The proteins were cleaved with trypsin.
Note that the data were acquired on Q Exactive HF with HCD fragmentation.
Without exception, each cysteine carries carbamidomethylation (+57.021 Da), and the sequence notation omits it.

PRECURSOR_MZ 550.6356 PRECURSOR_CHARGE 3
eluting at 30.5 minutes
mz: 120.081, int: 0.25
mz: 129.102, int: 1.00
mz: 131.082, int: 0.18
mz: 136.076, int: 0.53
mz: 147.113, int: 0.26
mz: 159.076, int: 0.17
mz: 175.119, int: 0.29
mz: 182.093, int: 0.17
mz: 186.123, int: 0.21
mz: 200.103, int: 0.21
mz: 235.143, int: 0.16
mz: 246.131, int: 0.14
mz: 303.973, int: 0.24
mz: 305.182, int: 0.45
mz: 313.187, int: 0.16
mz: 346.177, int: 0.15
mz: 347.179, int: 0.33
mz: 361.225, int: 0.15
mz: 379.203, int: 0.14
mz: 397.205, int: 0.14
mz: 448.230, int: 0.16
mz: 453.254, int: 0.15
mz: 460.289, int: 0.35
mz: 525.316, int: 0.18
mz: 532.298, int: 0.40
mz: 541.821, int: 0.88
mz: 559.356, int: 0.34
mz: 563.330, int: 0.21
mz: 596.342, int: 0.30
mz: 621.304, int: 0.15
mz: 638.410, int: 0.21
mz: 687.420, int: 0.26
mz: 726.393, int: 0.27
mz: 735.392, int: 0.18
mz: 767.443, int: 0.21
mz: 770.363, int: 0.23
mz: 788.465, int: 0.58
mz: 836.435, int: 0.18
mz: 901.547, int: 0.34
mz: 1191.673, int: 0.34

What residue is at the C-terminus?
The residue is lysine (K).

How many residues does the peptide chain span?
Length: 15 residues.

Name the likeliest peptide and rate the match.
ASDGKPVDIELHQLK
P(correct): 99%

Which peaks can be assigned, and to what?
mz,ion
147.113,y1
525.316,y4
767.443,y6
1191.673,y10
596.342,y10++
159.076,b2
770.363,b8
129.102,y1-H2O
131.082,a2

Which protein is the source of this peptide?
Collagen alpha-1(XIX) chain (COL19A1, Q14993), residues 215 to 229.